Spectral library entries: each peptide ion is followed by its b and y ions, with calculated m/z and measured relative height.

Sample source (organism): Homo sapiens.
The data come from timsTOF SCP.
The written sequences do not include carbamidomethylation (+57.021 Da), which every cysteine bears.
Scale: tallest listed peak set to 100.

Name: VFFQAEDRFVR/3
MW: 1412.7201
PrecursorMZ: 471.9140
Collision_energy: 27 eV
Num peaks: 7
411.217 55 y6 2+
421.256 38 y3
446.735 66 y7 2+
510.765 52 y8 2+
577.357 100 y4
584.299 88 y9 2+
657.833 69 y10 2+

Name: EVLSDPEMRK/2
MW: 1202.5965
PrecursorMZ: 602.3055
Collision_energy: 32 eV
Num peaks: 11
229.118 67 b2
342.202 62 b3
434.254 53 y3
544.261 57 b5
563.297 71 y4
641.314 53 b6
660.350 100 y5
775.377 50 y6
862.409 38 y7
901.397 51 b8
975.493 78 y8

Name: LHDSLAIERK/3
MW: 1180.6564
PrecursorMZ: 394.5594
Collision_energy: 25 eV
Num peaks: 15
251.150 69 b2
365.235 55 y6 2+
366.177 100 b3
432.257 47 y3
440.232 86 b8 2+
453.209 88 b4
534.793 51 y9 2+
545.341 58 y4
566.293 61 b5
616.378 52 y5
637.330 21 b6
729.462 61 y6
816.494 57 y7
879.457 77 b8
931.521 31 y8

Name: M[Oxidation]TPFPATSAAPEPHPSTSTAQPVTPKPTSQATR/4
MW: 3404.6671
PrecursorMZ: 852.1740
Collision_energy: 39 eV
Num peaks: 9
249.090 94 b2
493.212 42 b4
590.264 70 b5
641.859 78 y12 2+
760.395 85 y7
762.349 80 b7
978.013 100 y19 2+
985.543 77 y9
1208.117 50 y23 2+